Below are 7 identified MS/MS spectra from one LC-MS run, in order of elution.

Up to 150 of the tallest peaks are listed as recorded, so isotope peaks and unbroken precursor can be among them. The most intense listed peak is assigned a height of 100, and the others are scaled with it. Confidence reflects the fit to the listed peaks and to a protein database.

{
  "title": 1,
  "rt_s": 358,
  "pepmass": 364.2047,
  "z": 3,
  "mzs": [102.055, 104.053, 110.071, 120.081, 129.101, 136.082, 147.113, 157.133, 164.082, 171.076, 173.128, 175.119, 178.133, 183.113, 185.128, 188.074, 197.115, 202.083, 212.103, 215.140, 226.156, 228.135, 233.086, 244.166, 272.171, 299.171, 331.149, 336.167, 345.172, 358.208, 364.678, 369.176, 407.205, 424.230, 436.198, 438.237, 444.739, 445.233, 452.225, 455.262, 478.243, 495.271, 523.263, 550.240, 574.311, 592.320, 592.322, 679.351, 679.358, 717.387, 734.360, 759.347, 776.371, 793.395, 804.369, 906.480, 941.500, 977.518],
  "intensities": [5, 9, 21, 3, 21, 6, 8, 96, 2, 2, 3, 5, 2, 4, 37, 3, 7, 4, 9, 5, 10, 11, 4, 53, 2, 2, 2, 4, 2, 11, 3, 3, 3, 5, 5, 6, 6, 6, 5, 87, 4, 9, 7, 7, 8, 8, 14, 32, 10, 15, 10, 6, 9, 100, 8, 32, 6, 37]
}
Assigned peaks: H immonium (110.071); y1-H2O (129.101); y1 (147.113); a2 (157.133); b2 (185.128); int NS (202.083); int PN (212.103); y2-H2O (226.156); y4++ (228.135); y2 (244.166); int ALN (299.171); y3 (358.208); y4-NH3 (438.237); y8-H2O++ (444.739); y8-NH3++ (445.233); int LNSH (452.225); y4 (455.262); y5 (592.320); y6 (679.351); y7-NH3 (776.371); y7 (793.395); y8 (906.480); y9 (977.518)
Leading candidate: LALNSHPNPK (near certain)
Chemical formula: C48H79N15O14
Theoretical neutral mass: 1089.5931 Da
Error: -0.8 ppm
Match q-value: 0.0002

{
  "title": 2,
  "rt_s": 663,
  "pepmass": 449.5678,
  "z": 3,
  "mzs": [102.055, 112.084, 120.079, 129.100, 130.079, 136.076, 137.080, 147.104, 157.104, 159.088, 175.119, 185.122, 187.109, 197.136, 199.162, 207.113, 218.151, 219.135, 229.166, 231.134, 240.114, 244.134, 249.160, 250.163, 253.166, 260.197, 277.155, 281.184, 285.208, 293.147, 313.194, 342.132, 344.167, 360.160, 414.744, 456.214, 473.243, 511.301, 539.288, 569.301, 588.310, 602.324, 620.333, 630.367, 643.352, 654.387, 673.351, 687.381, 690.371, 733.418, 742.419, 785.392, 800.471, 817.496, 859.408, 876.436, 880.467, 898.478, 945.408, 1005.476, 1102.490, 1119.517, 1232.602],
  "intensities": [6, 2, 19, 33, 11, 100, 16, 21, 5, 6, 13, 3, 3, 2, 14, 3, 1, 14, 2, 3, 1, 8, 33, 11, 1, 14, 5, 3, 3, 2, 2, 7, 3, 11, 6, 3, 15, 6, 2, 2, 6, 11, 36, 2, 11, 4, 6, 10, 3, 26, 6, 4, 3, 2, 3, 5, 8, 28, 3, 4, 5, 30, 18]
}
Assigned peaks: E immonium (102.055); F immonium (120.079); y1 (175.119); p++ (673.351); y5 (690.371); y7-NH3 (859.408); y7 (876.436); y8 (1005.476); y9-NH3 (1102.490); y9 (1119.517); y10 (1232.602)
Leading candidate: IINEGEFRPDR isolated at M+1 (near certain)
Chemical formula: C58H92N18O19
Theoretical neutral mass: 1344.6786 Da
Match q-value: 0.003

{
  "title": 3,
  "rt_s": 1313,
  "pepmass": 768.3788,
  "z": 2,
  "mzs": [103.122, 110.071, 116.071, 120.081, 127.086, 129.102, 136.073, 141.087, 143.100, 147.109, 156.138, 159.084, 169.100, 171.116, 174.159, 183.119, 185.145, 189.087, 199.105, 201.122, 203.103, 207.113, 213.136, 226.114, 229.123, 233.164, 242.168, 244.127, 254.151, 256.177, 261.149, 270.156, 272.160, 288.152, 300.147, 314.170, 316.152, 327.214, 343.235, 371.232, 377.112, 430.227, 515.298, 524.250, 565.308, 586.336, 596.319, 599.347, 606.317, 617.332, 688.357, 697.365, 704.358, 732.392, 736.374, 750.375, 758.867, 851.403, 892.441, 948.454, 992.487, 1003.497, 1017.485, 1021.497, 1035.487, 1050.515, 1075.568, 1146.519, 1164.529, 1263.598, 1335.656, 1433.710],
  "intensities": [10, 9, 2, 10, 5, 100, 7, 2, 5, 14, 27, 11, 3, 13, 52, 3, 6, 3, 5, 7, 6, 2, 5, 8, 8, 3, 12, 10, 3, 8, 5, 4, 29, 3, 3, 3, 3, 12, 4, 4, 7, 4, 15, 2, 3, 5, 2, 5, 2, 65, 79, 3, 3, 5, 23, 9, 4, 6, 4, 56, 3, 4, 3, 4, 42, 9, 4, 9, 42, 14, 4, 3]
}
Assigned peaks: b3-H2O (254.151); b3 (272.160); int VES (316.152); a4 (343.235); b4 (371.232); y5 (565.308); y7 (736.374); p-H2O++ (758.867); y8 (851.403); y9 (948.454); y10-H2O (1017.485); y10 (1035.487); y11-H2O (1146.519); y11 (1164.529); y12 (1263.598); y14 (1433.710)
Leading candidate: TGLVESPDGNGGLYR isolated at M+1 (near certain)
Chemical formula: C65H103N19O24
Theoretical neutral mass: 1533.7423 Da
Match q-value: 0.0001

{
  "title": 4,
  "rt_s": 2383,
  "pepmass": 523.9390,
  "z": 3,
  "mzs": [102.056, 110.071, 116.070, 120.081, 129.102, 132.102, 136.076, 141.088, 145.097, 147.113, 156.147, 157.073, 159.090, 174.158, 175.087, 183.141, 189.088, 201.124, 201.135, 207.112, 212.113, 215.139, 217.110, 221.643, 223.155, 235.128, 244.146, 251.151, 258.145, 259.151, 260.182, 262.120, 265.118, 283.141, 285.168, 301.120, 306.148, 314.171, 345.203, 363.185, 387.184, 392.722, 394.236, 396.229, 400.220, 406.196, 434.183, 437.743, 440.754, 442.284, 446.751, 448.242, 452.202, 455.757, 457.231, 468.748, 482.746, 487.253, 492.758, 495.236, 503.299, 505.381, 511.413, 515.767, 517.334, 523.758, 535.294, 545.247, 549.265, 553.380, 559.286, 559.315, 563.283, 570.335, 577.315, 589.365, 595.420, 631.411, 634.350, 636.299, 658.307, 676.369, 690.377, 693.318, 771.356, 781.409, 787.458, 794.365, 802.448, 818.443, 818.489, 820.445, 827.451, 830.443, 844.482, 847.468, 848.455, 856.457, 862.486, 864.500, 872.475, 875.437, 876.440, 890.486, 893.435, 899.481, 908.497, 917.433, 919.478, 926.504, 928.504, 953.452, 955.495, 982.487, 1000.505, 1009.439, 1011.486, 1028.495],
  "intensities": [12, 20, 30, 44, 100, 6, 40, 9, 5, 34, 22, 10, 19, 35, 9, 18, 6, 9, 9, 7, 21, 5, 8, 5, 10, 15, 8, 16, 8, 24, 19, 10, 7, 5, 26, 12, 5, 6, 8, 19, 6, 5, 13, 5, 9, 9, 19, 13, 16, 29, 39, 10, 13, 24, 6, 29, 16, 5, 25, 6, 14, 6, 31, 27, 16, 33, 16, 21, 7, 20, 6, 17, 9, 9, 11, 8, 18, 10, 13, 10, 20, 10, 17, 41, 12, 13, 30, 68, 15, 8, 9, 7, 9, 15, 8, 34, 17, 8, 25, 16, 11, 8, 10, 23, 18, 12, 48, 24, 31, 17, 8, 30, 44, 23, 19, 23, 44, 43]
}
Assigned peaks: E immonium (102.056); a2 (129.102); Y immonium (136.076); y1 (147.113); W immonium (159.090); b3 (258.145); y3 (363.185); b5 (400.220); y4 (549.265); b6 (563.283); y5 (636.299); b7 (676.369); y6 (693.318); y7 (794.365); y8-H2O (875.437); y8-H2O 13C (876.440); y8 (893.435)
Leading candidate: VGTAAYLVTGSWSEK isolated at M+1 (near certain)
Chemical formula: C71H109N17O23
Theoretical neutral mass: 1567.7882 Da
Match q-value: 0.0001

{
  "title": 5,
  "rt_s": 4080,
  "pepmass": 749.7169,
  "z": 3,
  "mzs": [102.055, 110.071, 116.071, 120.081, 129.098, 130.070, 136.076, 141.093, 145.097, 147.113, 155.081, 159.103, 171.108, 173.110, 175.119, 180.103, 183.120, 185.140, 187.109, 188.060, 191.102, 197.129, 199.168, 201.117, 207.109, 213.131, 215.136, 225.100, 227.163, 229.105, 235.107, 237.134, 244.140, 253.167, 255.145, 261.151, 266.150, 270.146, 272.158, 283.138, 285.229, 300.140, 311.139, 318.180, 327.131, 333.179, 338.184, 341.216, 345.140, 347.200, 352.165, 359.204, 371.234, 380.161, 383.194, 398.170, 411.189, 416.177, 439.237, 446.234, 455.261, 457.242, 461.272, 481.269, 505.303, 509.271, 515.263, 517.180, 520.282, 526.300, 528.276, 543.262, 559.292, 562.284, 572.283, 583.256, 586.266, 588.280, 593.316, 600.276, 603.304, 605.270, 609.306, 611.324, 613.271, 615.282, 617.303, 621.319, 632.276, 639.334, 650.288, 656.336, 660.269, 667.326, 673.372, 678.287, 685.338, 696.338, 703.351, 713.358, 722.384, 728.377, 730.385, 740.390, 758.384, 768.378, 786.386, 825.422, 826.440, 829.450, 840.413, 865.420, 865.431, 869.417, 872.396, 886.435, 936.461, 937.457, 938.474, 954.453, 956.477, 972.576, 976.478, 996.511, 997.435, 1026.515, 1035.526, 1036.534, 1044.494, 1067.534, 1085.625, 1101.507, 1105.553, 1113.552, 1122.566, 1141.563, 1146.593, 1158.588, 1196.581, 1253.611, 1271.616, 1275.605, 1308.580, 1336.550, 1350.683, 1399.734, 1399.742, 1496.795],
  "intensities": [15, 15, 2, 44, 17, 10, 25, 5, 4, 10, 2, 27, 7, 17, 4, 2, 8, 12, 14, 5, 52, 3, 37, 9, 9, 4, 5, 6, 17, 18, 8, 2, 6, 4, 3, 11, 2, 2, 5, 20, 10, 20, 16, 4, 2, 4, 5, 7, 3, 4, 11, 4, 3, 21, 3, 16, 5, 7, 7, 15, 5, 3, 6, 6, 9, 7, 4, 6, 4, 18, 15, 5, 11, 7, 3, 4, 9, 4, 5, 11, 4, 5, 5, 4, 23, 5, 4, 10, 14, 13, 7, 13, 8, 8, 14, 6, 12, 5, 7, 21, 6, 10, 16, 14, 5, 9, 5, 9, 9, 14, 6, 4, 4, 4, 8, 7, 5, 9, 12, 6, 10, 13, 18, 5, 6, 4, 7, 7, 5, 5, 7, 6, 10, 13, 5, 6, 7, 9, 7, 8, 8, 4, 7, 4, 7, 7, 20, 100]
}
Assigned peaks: E immonium (102.055); H immonium (110.071); F immonium (120.081); y2 (191.102); int FGI (318.180); int TVH (338.184); b3 (341.216); b4 (455.261); b5-NH3 (509.271); b5 (526.300); y5 (528.276); b6-NH3 (656.336); b6 (673.372); b7-NH3 (713.358); b7 (730.385); b8-NH3 (826.440); y8 (829.450); y9 (976.478); y20-CH4SO++ (1035.526); y20++ (1067.534); b11-NH3 (1141.563); y11 (1146.593); b11 (1158.588); y12 (1275.605)
Leading candidate: IINNAFGIEEGLM[Oxidation]TTVHSITA (near certain)
Chemical formula: C98H159N25O33S
Theoretical neutral mass: 2246.1253 Da
Error: +1.6 ppm
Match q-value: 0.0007

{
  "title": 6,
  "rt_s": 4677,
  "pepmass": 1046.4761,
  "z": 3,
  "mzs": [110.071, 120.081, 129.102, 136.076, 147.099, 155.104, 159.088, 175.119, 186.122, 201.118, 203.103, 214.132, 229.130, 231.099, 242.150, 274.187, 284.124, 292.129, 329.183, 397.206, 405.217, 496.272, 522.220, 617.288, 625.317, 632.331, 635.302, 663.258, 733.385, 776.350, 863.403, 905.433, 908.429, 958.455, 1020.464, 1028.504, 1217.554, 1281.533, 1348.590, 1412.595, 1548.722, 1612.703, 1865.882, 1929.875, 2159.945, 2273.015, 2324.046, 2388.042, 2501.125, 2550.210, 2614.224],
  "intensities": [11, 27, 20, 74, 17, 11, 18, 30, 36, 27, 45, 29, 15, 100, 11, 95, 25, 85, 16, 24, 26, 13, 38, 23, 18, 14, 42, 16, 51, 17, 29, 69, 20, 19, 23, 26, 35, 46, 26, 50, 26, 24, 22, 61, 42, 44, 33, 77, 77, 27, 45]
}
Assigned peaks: F immonium (120.081); Y immonium (136.076); y1 (175.119); a2 (203.103); b2 (231.099); int QL (242.150); y2 (274.187); int YQ (292.129); int YQL (405.217); b4 (522.220); b5-H2O (617.288); y5 (632.331); b5 (635.302); y6 (733.385); b7 (863.403); y8 (905.433); y9 (1020.464); y11 (1281.533); y12-CH4SO (1348.590); y12 (1412.595); y14 (1612.703); y17-CH4SO (1865.882); y17 (1929.875); y19 (2159.945); y20 (2273.015); y21-CH4SO (2324.046); y21 (2388.042); y22 (2501.125); y23-CH4SO (2550.210); y23 (2614.224)
Leading candidate: TEYQLLDIDDGFLSLMNM[Oxidation]DGDTKDDVR isolated at M+2 (very likely)
Chemical formula: C132H207N33O51S2
Theoretical neutral mass: 3134.4060 Da
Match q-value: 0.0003

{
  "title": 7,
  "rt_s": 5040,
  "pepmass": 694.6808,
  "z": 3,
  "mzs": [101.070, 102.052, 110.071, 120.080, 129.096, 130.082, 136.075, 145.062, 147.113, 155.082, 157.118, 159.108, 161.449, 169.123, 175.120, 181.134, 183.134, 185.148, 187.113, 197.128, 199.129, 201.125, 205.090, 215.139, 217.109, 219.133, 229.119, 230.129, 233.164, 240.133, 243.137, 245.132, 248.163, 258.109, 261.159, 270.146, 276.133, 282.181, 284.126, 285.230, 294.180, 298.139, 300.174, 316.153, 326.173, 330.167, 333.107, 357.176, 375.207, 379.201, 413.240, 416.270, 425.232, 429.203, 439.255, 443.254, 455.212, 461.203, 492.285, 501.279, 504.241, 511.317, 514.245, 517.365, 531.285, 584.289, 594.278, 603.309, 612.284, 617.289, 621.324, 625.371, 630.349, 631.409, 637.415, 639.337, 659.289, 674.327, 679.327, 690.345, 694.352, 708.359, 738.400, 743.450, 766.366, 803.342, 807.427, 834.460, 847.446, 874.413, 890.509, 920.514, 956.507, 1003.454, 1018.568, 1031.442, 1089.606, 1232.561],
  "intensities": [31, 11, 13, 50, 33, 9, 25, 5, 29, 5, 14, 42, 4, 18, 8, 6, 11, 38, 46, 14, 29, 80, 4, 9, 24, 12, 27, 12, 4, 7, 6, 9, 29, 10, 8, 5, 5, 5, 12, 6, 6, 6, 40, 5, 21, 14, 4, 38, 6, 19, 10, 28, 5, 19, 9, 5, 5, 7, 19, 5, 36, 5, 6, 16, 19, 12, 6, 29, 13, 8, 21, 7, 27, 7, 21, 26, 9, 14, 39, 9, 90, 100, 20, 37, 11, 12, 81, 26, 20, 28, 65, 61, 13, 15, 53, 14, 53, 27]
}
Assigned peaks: Q immonium (101.070); F immonium (120.080); y1 (147.113); a2 (201.125); b2 (229.119); y2 (248.163); int N[Deamidated]SL-H2O (298.139); int N[Deamidated]SL (316.153); int SEI (330.167); b3 (357.176); y3 (379.201); int SEIM (461.203); y4 (492.285); b4 (504.241); b5 (603.309); y5 (621.324); y6-H2O (690.345); y6 (708.359); y7 (807.427); y8 (920.514); b9-H2O (1031.442)
Leading candidate: DIQFVEDN[Deamidated]SLLVSEIMTK (very likely)
Chemical formula: C91H148N20O33S
Theoretical neutral mass: 2081.0238 Da
Error: -1.6 ppm

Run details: Proteolysis was carried out with trypsin.